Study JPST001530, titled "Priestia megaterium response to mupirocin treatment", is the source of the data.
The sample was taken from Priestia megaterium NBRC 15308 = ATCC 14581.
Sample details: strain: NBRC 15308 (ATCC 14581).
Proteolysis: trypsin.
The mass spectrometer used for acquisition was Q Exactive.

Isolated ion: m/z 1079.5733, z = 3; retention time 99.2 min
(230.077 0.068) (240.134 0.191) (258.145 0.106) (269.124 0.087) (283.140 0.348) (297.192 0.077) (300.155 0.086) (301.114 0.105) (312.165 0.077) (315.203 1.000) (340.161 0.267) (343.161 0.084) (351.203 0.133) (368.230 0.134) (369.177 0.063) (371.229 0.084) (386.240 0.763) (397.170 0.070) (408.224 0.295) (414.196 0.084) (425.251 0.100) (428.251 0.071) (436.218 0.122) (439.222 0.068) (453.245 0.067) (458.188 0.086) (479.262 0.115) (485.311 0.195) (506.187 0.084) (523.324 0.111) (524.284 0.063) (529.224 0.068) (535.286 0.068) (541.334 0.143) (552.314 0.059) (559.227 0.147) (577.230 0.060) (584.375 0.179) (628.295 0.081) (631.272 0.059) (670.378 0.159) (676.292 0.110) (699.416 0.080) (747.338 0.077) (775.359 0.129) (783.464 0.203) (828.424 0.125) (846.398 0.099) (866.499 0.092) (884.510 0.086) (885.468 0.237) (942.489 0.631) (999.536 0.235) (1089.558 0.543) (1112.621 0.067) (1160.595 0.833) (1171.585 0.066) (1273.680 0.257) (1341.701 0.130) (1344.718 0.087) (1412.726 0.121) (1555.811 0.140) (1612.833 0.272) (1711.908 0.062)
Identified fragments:
315.203,y3
386.240,y4
485.311,y5
584.375,y6
885.468,y9
942.489,y10
1089.558,y11
1160.595,y12
1273.680,y13
1344.718,y14
1555.811,y16
1612.833,y17
1711.908,y18
300.155,b3
428.251,b4
541.334,b5
670.378,b6
783.464,b7
884.510,b8
999.536,b9
1112.621,b10
1341.701,b12
1412.726,b13
297.192,y3-H2O
368.230,y4-H2O
523.324,b5-H2O
866.499,b8-H2O
230.077,internal ND
240.134,internal APA
258.145,internal EK
269.124,internal GPN
283.140,internal PNA
301.114,internal NDA
340.161,internal GPNA
343.161,internal DLN
371.229,internal EKL
414.196,internal LNDA
458.188,internal DLND
First choice: AVEKLELTDLNDALVGPNAIAFGGEDVVAPAK
Probability: 99%
Modified residues: none
Theoretical neutral mass: 3235.6976 Da
Mass error: +0.1 ppm
Share of listed intensity explained: 77%
Bond coverage: 23 of 31
Protein match: Large ribosomal subunit protein uL10 (rplJ, A0A0B6ANX8)
Residues: 63-94
Protein's organism: Priestia megaterium
Neutral mass: 3235.698 Da